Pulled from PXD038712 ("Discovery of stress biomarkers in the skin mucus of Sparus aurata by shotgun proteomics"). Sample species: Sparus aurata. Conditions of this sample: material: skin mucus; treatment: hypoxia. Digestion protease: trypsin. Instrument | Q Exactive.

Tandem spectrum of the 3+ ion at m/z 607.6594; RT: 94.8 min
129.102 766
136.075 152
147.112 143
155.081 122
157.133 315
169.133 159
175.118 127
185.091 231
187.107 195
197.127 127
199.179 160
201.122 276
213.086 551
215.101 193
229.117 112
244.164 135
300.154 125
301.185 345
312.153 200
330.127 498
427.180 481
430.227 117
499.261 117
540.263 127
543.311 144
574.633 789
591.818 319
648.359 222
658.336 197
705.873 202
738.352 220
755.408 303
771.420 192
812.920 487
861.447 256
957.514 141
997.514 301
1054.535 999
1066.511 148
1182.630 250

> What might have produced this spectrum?
VPDVDIKGPEIDIEGPK (confidence 99%)

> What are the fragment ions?
m/z 129.102: y1-H2O
m/z 147.112: y1
m/z 155.081: int GP
m/z 169.133: a2
m/z 185.091: int PD-CO
m/z 187.107: int DV-CO
m/z 197.127: b2
m/z 201.122: int DI-CO
m/z 213.086: int PD
m/z 215.101: int DV
m/z 229.117: int DI
m/z 244.164: y2
m/z 300.154: int IEG
m/z 301.185: y3
m/z 312.153: b3
m/z 330.127: int DVD
m/z 427.180: int PDVD
m/z 430.227: y4
m/z 499.261: y9++
m/z 540.263: int PDVDI
m/z 543.311: y5
m/z 574.633: y16+++
m/z 591.818: y11++
m/z 648.359: y12++
m/z 658.336: y6
m/z 705.873: y13++
m/z 755.408: y14++
m/z 771.420: y7
m/z 812.920: y15++
m/z 861.447: y16++
m/z 997.514: y9
m/z 1054.535: y10
m/z 1182.630: y11